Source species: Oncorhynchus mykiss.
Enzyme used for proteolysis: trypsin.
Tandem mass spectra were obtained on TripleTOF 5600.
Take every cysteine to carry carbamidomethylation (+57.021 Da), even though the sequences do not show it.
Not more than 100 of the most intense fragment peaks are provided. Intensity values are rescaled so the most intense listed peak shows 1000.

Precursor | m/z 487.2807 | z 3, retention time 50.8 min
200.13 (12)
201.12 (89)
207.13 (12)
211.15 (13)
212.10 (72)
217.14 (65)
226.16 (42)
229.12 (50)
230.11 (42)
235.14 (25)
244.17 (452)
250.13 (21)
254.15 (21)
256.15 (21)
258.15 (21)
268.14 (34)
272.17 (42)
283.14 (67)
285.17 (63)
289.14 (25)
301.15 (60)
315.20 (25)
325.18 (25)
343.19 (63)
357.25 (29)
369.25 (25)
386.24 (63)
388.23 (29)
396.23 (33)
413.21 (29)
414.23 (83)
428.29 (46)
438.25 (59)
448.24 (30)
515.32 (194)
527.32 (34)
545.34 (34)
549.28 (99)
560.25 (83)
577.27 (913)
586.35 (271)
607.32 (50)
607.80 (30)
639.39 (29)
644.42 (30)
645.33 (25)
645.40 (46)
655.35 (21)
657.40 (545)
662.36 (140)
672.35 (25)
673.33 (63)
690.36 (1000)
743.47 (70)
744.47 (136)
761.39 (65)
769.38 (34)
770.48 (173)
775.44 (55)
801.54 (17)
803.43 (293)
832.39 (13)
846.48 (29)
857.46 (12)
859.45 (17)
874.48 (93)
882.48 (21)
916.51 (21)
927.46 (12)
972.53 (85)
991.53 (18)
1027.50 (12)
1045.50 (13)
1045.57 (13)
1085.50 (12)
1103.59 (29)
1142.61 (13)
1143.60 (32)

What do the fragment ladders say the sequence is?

The 3+ precursor ion, m/z 487.2807, has neutral mass 1458.820 Da.

The y ladder begins at 19.018 (water plus a proton) and is read from the C-terminus:
y2 244.17: +225.15 = a gap that may be K + P (this step gives no order)
y3 357.25: +113.08 = L/I
y4 428.29: +71.04 = A
y5 515.32: +87.03 = S
y6 586.35: +71.03 = A
y7 657.40: +71.05 = A
y8 770.48: +113.08 = L/I
Spacing between the final y ion and MH+: 689.35 = a stretch of undetermined residues

b ladder from the N-terminus, baseline proton = 1.007:
b2 285.17: +284.16 = a gap that may be Q + R (this step gives no order)
b3 448.24: +163.07 = Y
b4 577.27: +129.03 = E
b5 690.36: +113.09 = L/I
b6 803.43: +113.07 = L/I
b7 874.48: +71.05 = A
b(n) 1103.59: +229.11 = a gap that may be Q + T (this step gives no order)
What is left from the last b ion to MH+ less water: 338.23 = a stretch of undetermined residues

The steps fix [gap 284.16]YELLAASAL[gap 225.15], where a mass stands for residues that they leave open. Read L as L or I.

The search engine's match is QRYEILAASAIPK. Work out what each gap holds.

284.16 Da is QR, whose residues add up to 284.160.
225.15 Da is PK, whose residues add up to 225.148.
Whole peptide: calculated 1458.819 Da, measured 1458.820.

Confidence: confident
Peak assignments: 211.15 int(IP); 212.10 int(AAS-H2O); 230.11 int(AAS); 244.17 y(2); 268.14 b(2)-NH3; 285.17 b(2); 289.14 b(4)++; 357.25 y(3); 369.25 int(ILAA); 428.29 y(4); 448.24 b(3); 515.32 y(5); 549.28 a(4); 560.25 b(4)-NH3; 577.27 b(4); 586.35 y(6); 657.40 y(7); 662.36 a(5); 672.35 b(5)-H2O; 673.33 b(5)-NH3; 690.36 b(5); 770.48 y(8); 775.44 a(6); 803.43 b(6); 846.48 a(7); 857.46 b(7)-NH3; 874.48 b(7); 1103.59 b(10)